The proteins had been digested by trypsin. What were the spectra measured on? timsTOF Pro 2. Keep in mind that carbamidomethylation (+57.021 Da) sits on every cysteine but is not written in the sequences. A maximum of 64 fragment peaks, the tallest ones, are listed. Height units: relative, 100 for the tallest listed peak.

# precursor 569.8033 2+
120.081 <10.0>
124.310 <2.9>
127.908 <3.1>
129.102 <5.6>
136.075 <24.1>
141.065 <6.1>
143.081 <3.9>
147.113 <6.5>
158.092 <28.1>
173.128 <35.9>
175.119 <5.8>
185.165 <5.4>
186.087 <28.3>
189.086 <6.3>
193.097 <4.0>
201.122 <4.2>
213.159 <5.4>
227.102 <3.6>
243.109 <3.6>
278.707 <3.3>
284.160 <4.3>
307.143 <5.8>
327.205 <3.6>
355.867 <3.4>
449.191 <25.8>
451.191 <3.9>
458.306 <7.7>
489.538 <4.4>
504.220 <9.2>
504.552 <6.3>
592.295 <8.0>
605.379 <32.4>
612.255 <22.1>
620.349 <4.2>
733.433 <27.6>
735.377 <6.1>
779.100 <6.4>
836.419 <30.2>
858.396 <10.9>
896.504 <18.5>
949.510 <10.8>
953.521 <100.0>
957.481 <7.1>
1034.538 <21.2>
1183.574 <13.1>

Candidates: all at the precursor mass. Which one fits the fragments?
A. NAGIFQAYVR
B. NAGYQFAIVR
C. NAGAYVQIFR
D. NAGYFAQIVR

B, sequence NAGYQFAIVR. Looking at matched b and y ions, we get 5 for A, 8 for B, 5 for C and 6 for D.

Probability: 0.99
Peak annotations:
120.08	F immonium
136.08	Y immonium
158.09	a2+
175.12	y1+
185.17	internal IV-CO
186.09	b2+
213.16	internal IV
243.11	b3+
458.31	y4+
605.38	y5+
733.43	y6+
896.50	y7+
953.52	y8+